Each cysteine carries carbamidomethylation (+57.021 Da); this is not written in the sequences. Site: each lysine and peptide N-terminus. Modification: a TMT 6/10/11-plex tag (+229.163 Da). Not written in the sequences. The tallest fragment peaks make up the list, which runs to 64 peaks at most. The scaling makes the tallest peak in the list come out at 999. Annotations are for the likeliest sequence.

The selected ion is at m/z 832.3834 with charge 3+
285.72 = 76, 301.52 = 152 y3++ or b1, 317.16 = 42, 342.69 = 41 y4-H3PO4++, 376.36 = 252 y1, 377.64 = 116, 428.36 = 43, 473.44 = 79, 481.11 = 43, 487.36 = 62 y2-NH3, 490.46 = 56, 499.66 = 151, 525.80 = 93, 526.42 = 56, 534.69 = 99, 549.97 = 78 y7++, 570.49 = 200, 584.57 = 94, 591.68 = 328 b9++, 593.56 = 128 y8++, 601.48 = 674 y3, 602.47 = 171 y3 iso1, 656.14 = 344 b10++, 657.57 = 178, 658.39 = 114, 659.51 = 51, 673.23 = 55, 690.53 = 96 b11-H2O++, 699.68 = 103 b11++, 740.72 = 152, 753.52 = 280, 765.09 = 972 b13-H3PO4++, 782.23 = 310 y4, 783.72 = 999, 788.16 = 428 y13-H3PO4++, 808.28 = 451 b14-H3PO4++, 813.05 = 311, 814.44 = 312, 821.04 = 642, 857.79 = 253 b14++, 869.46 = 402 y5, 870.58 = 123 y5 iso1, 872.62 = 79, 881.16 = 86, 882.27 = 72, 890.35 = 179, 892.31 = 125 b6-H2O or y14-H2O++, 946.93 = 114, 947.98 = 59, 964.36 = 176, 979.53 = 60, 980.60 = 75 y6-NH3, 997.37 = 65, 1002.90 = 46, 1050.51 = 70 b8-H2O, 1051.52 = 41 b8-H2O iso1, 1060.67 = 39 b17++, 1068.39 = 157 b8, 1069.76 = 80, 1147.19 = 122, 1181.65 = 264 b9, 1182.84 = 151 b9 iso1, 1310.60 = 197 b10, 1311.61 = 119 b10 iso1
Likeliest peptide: AES[Phospho]PESSAIESTQST[Phospho]PQK (confidence 0.80); or AESPES[Phospho]SAIESTQST[Phospho]PQK (confidence 0.15)
Protein match: Sister chromatid cohesion protein PDS5 homolog B (PDS5B, Q9NTI5)
Species: Homo sapiens
Observed mass: 2494.128 Da

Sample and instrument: Species of origin: Homo sapiens. The study asks which protein expression and phosphorylation changes follow microtubule depolymerization by vincristine in G1-phase primary acute lymphoblastic leukemia cells. Elutriated G1 cells were treated with vehicle or vincristine for 12 h, with or without palbociclib pretreatment to block death induction, in biological triplicate and measured by TMT-multiplexed phosphoproteomics and total proteomics. Conditions of this sample: strain: ALL-5 primary acute lymphoblastic leukemia cells; material: cells (G1 phase, elutriated); health: acute lymphoblastic leukemia; medium: Iscove's Modified Dulbecco's Medium with supplements; extract: phosphopeptide enriched (TiO2 and Fe-NTA). For digestion, trypsin was used. Instrument for these spectra: Orbitrap Fusion Lumos. Fragments were measured at unit resolution, so match them within 0.5 m/z.